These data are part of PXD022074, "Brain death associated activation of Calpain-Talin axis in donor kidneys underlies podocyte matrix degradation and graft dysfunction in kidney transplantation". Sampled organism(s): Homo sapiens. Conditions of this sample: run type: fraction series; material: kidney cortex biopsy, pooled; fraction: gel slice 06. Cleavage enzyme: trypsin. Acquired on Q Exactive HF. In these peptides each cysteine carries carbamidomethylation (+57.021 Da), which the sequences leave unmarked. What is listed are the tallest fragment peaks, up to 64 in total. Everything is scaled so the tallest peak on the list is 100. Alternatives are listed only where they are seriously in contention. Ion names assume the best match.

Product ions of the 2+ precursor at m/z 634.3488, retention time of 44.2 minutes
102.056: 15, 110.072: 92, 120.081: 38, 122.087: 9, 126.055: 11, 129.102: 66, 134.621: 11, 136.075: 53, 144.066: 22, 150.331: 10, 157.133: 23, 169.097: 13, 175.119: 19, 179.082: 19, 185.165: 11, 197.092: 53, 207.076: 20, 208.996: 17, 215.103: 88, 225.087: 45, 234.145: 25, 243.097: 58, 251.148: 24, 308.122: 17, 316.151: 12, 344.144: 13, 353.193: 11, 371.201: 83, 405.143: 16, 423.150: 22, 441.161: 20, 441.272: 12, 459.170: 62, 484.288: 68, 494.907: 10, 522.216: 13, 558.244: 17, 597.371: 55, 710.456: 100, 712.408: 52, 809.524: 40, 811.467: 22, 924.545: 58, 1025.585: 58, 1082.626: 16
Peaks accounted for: 234.15 y2; 371.20 y3; 484.29 y4; 597.37 y5; 710.46 y6; 809.52 y7; 924.55 y8; 1025.59 y9; 243.10 b2; 344.14 b3; 459.17 b4; 558.24 b5; 129.10 y1-H2O; 353.19 y3-H2O; 225.09 b2-H2O; 441.16 b4-H2O; 144.07 a1; 215.10 a2; 316.15 a3; 251.15 internal-IH; 441.27 internal-DVII; 102.06 imm(E); 110.07 imm(H)
Assignment: [Acetyl]-EATDVIIIHSK
Reliability: 0.80